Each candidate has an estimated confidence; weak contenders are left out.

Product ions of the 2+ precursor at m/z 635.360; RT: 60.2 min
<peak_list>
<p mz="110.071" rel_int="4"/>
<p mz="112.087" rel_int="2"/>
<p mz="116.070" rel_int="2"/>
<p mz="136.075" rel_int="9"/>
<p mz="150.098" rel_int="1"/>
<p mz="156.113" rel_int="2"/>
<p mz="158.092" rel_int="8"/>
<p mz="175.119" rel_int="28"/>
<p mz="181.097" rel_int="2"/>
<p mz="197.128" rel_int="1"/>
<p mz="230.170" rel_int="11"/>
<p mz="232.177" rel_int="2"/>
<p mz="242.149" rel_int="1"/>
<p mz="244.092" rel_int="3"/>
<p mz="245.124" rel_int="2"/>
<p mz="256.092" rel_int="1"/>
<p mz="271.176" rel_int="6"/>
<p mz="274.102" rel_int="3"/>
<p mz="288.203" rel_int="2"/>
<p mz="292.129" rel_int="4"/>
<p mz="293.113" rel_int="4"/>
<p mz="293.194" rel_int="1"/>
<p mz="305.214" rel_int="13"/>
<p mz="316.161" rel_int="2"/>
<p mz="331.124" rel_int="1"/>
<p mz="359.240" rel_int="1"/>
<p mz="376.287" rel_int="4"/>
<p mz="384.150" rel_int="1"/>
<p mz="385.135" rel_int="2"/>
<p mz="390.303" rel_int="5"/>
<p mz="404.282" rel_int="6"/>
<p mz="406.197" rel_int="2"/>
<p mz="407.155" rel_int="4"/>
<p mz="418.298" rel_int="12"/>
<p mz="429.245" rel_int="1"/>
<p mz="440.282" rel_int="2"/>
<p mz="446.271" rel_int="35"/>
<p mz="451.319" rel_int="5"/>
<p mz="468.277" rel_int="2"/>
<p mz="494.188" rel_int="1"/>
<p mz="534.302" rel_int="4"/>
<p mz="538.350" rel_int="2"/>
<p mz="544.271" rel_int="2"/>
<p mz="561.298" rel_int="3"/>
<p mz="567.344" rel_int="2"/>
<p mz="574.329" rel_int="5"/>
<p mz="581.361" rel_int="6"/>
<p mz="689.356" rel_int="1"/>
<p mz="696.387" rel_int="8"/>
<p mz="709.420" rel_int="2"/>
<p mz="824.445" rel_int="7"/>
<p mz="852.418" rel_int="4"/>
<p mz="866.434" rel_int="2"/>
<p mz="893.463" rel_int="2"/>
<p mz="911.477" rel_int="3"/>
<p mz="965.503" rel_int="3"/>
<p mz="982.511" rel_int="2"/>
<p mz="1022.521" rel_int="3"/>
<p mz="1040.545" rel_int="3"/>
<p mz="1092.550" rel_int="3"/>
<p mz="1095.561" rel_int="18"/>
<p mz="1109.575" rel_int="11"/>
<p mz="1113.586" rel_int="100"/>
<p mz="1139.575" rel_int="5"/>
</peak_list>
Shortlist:
  (tmtpro)-IYQDSALR (prob. 0.99)
PTMs: a TMTpro tag on the N-terminus; Explained intensity: 41%; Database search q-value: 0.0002; Protein: Arpin (Arpin, Q9D0A3)
Marked peaks:
112.087,imm(R-NH3)
136.075,imm(Y)
158.092,y1-NH3
175.119,y1
256.092,DSA-H2O internal
271.176,y2-NH3
274.102,DSA internal
288.203,y2
305.214,tag ion
331.124,QDS internal
359.240,y3
390.303,a1
407.155,YQD internal
418.298,b1
429.245,y4-NH3
446.271,y4
494.188,YQDS internal
544.271,y5-NH3
561.298,y5
581.361,b2
689.356,y6
709.420,b3
824.445,b4
852.418,y7
893.463,b5-H2O
911.477,b5
982.511,b6

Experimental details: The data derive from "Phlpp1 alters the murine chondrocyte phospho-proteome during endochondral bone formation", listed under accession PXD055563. Sampled organism(s): Mus musculus. The enzyme used for digestion was trypsin. The peptides were measured on Orbitrap Fusion Lumos.